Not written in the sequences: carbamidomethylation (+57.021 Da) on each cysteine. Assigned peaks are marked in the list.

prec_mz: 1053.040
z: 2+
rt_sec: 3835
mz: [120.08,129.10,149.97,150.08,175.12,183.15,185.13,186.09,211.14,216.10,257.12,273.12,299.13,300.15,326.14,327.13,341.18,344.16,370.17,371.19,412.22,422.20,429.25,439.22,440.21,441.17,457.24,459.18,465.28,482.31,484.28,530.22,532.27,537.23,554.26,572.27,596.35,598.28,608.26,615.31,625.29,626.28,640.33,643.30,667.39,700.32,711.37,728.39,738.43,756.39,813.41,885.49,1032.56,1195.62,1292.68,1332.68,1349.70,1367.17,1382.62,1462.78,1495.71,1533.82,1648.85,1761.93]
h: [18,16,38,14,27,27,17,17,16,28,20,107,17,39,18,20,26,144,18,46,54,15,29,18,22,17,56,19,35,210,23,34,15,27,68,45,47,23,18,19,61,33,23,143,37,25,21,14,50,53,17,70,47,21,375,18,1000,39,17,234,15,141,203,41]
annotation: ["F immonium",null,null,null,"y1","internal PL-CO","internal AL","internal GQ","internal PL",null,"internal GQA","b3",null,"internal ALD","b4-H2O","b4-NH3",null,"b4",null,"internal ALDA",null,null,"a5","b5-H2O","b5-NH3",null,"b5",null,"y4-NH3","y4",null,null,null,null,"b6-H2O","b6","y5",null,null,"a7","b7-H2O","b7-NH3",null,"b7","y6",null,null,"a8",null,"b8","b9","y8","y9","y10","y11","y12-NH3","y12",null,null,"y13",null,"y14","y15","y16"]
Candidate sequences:
1) SGQALDAIGPYFFAANPPLR, probability 99%
Modified residues: none; Explained intensity: 86%; Observed mass: 2104.065 Da

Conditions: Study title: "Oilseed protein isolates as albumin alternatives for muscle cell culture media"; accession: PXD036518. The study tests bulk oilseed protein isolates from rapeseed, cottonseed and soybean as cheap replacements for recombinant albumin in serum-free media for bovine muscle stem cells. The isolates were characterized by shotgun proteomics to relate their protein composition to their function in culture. Sample details: organism: Brassica napus; material: rapeseed protein isolate; extract: alkaline extraction, acid precipitation, soluble at pH 7.2, ultrafiltration 3 kDa. Digestion of the proteins employed trypsin. Acquisition details: instrument Orbitrap Exploris 480, fragmentation HCD.